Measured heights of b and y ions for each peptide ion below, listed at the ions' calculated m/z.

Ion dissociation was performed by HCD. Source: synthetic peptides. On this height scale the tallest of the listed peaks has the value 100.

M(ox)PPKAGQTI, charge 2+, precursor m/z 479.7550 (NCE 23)
132.102:18 "y1"
233.150:35 "y2"
245.095:28 "b2"
342.148:2 "b3"
357.711:24 "y7(2+)"
363.684:4 "b7(2+)"
406.237:14 "y8(2+)"
414.208:37 "b8(2+)"
470.243:2 "b4"
489.267:3 "y5"
541.280:2 "b5"
598.302:3 "b6"
617.362:2 "y6"
714.414:100 "y7"
726.360:29 "b7"
811.467:28 "y8"
827.408:21 "b8"

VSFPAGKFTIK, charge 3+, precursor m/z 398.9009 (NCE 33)
147.113:19 "y1"
187.108:8 "b2"
260.197:5 "y2"
347.218:1 "y6(2+)"
361.245:8 "y3"
382.737:7 "y7(2+)"
431.263:100 "y8(2+)"
504.797:4 "y9(2+)"
508.313:12 "y4"
548.313:2 "y10(2+)"
636.408:3 "y5"
693.429:29 "y6"
764.466:36 "y7"
861.519:35 "y8"

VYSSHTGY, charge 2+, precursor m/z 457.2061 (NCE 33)
182.081:43 "y1"
239.108:27 "y4(2+)"
263.139:25 "b2"
326.140:8 "y6(2+)"
477.209:48 "y4"
564.241:20 "y5"
651.273:100 "y6"
814.337:66 "y7"

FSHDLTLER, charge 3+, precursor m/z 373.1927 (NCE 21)
175.119:16 "y1"
209.126:14 "y3(2+)"
235.108:1 "b2"
244.100:11 "b4(2+)"
259.650:9 "y4(2+)"
300.642:5 "b5(2+)"
304.162:55 "y2"
351.166:11 "b6(2+)"
372.167:3 "b3"
417.246:100 "y3"
442.235:7 "y7(2+)"
485.751:61 "y8(2+)"
487.194:32 "b4"
518.293:40 "y4"
600.278:22 "b5"
631.377:7 "y5"
701.325:14 "b6"
746.404:9 "y6"

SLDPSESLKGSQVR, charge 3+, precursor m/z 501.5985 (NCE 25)
201.123:17 "b2"
316.150:9 "b3"
437.759:1 "y8(2+)"
502.280:4 "y9(2+)"
545.796:5 "y10(2+)"
546.299:8 "y5"
594.323:94 "y11(2+)"
651.836:100 "y12(2+)"
674.394:3 "y6"
708.378:2 "y13(2+)"
874.510:3 "y8"

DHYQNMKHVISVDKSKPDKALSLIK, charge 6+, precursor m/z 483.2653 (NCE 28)
147.113:20 "y1"
253.093:30 "b2"
260.197:12 "y2"
322.721:2 "y6(2+)"
328.874:2 "y9(3+)"
352.156:5 "b8(3+)"
373.281:4 "y3"
385.178:4 "b9(3+)"
386.768:2 "y7(2+)"
416.156:6 "b3"
422.873:4 "b10(3+)"
443.282:8 "y12(3+)"
444.282:2 "y8(2+)"
451.884:2 "b11(3+)"
460.313:21 "y4"
481.624:11 "y13(3+)"
492.808:24 "y9(2+)"
514.647:8 "y14(3+)"
523.249:11 "b13(3+)"
527.730:38 "b8(2+)"
543.658:100 "y15(3+)"
544.215:2 "b4"
573.397:11 "y5"
577.264:55 "b9(2+)"
581.352:16 "y16(3+)"
600.372:8 "y11(2+)"
637.656:4 "b16(3+)"
644.434:8 "y6"
664.419:5 "y12(2+)"
721.932:15 "y13(2+)"
784.370:5 "b13(2+)"
789.298:2 "b6"
814.983:5 "y15(2+)"
917.393:5 "b7"
984.609:2 "y9"

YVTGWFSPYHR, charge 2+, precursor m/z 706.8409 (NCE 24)
175.119:10 "y1"
263.139:34 "b2"
312.178:4 "y2"
364.187:11 "b3"
421.208:7 "b4"
475.241:2 "y3"
496.741:7 "y7(2+)"
525.251:15 "y8(2+)"
572.294:29 "y4"
575.775:100 "y9(2+)"
607.287:12 "b5"
625.309:11 "y10(2+)"
659.326:43 "y5"
754.356:6 "b6"
806.394:65 "y6"
841.388:4 "b7"
992.474:18 "y7"
1049.495:27 "y8"
1150.543:60 "y9"
1238.563:5 "b10"
1249.611:1 "y10"

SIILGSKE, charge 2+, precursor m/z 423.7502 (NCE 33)
148.060:5 "y1"
201.123:94 "b2"
276.155:48 "y2"
314.207:22 "b3"
323.692:1 "y6(2+)"
363.187:24 "y3"
420.209:100 "y4"
533.293:93 "y5"
646.377:77 "y6"

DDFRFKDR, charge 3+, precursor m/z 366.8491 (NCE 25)
175.119:11 "y1"
231.061:10 "b2"
283.158:2 "y4(2+)"
361.209:7 "y5(2+)"
418.241:4 "y3"
434.743:100 "y6(2+)"
462.714:2 "b7(2+)"
492.257:46 "y7(2+)"
534.231:4 "b4"
565.309:5 "y4"
809.394:2 "b6"

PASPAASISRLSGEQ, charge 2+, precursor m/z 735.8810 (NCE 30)
147.076:41 "y1"
169.097:71 "b2"
256.129:100 "b3"
333.140:5 "y3"
353.182:3 "b4"
420.173:4 "y4"
424.219:9 "b5"
495.256:11 "b6"
526.298:4 "b11(2+)"
533.257:3 "y5"
569.814:5 "b12(2+)"
582.288:4 "b7"
608.320:52 "y12(2+)"
651.836:19 "y13(2+)"
662.846:12 "b14(2+)"
689.358:9 "y6"
695.372:2 "b8"
776.390:33 "y7"
889.474:20 "y8"
938.505:4 "b10"
976.506:51 "y9"
1047.543:41 "y10"
1118.580:25 "y11"
1138.621:7 "b12"
1195.643:3 "b13"
1215.633:91 "y12"
1302.665:37 "y13"
1324.686:9 "b14"
1373.702:12 "y14"

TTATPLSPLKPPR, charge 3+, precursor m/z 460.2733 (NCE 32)
185.116:1 "y3(2+)"
203.103:19 "b2"
249.163:2 "y4(2+)"
272.172:1 "y2"
274.140:3 "b3"
354.232:16 "y6(2+)"
369.224:35 "y3"
375.187:2 "b4"
397.748:27 "y7(2+)"
454.290:5 "y8(2+)"
497.319:10 "y4"
502.816:100 "y9(2+)"
553.340:24 "y10(2+)"
588.859:13 "y11(2+)"
610.404:5 "y5"
639.382:3 "y12(2+)"
707.456:47 "y6"
794.488:28 "y7"
907.572:8 "y8"
1004.625:13 "y9"

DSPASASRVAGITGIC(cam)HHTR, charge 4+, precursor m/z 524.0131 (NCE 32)
175.119:12 "y1"
203.066:18 "b2"
207.116:2 "y3(2+)"
275.646:3 "y4(2+)"
276.167:9 "y2"
355.661:10 "y5(2+)"
412.203:3 "y6(2+)"
413.226:21 "y3"
440.714:10 "y7(2+)"
491.238:19 "y8(2+)"
522.276:9 "y14(3+)"
545.955:18 "y15(3+)"
550.284:19 "y4"
574.965:100 "y16(3+)"
576.291:12 "y10(2+)"
598.644:86 "y17(3+)"
611.809:3 "y11(2+)"
630.995:84 "y18(3+)"
710.315:22 "y5"
772.380:3 "b16(2+)"
818.428:7 "y15(2+)"
823.399:3 "y6"
861.944:20 "y16(2+)"
880.421:12 "y7"
897.463:10 "y17(2+)"
981.468:8 "y8"

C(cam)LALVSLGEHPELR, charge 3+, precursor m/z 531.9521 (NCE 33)
175.119:21 "y1"
257.653:2 "y4(2+)"
274.122:69 "b2"
288.203:15 "y2"
326.182:16 "y5(2+)"
345.159:88 "b3"
390.704:4 "y6(2+)"
417.246:4 "y3"
419.214:25 "y7(2+)"
458.243:8 "b4"
475.756:33 "y8(2+)"
514.298:100 "y4"
519.272:98 "y9(2+)"
557.312:2 "b5"
568.807:74 "y10(2+)"
625.349:31 "y11(2+)"
651.357:48 "y5"
660.867:63 "y12(2+)"
717.409:5 "y13(2+)"
780.400:11 "y6"
837.421:86 "y7"
950.505:22 "y8"
1037.537:62 "y9"
1136.606:12 "y10"

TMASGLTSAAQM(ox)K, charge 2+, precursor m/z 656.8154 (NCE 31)
147.113:5 "y1"
233.095:100 "b2"
294.148:17 "y2"
304.133:29 "b3"
391.165:6 "b4"
422.207:9 "y3"
448.186:4 "b5"
493.244:22 "y4"
505.253:1 "y10(2+)"
540.771:2 "y11(2+)"
561.270:4 "b6"
564.281:18 "y5"
651.313:37 "y6"
662.318:2 "b7"
752.361:68 "y7"
865.445:15 "y8"
922.466:35 "y9"
1009.498:45 "y10"
1080.535:59 "y11"